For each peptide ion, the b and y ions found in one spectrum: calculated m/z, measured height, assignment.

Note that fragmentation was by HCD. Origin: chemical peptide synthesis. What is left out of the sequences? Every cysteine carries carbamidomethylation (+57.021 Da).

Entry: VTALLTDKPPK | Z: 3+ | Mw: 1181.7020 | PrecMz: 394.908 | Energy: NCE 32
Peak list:
(341.2183 1000) y3
(685.3879 390) y6
(469.3133 250) y4
(798.4720 250) y7
(244.1656 180) y2
(584.3402 100) y5
(201.1234 90) b2
(399.7396 80) y7^2
(147.1128 70) y1
(911.5560 70) y8
(456.2816 50) y8^2
(343.1976 30) y6^2
(272.1605 20) b3
(491.8002 20) y9^2
(385.2445 10) b4
$$$$

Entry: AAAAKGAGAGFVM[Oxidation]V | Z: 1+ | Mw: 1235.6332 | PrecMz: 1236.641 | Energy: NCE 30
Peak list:
(972.5261 1000) b12
(214.1186 750) b3
(541.3093 720) b7
(285.1557 610) b4
(873.4577 610) b11
(669.3679 460) b9
(598.3307 430) b8
(265.1216 380) y2
(952.4921 340) y10
(824.3971 320) y9
(470.2722 310) b6
(364.1901 240) y3
$$$$

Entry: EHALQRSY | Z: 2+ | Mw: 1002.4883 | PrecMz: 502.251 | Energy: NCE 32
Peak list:
(666.3569 1000) y5
(553.2729 649) y4
(338.1459 403) b3
(425.2143 117) y3
(368.1985 78) b6^2
(267.1088 65) b2
(451.2299 65) b4
(411.7145 52) b7^2
(182.0812 39) y1
(269.1132 26) y2
(579.2885 13) b5
$$$$

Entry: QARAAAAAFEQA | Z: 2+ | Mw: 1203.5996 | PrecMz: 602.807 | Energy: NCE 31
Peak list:
(711.3896 1000) b8
(858.4581 610) b9
(987.5007 560) b10
(200.1030 330) b2
(218.1135 300) y2
(356.2041 260) b3
(640.3525 260) b7
(429.7327 120) b9^2
(494.2540 90) b10^2
(569.3154 90) b6
(320.6799 80) b7^2
(347.1561 50) y3
(498.2783 40) b5
(285.1613 20) b6^2
(427.2412 10) b4
$$$$

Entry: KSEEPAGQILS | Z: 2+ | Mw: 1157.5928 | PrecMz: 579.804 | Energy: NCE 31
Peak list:
(827.3893 1000) b8
(940.4734 910) b9
(219.1339 360) y2
(414.1983 230) b8^2
(470.7404 160) b9^2
(474.2195 160) b4
(642.3093 150) b6
(699.3308 80) b7
(685.3879 50) y7
(106.0499 40) y1
(350.1690 40) b7^2
(321.6583 30) b6^2
(527.2824 30) b10^2
(1053.5575 30) b10
(216.1343 20) b2
(286.1397 20) b5^2
(345.1768 20) b3
(332.2180 10) y3
$$$$

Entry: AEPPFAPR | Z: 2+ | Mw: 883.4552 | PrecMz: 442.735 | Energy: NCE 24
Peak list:
(342.6950 1000) y6^2
(684.3828 130) y6
(294.1686 80) y5^2
(587.3300 80) y5
(201.0870 50) b2
(490.2773 20) y4
$$$$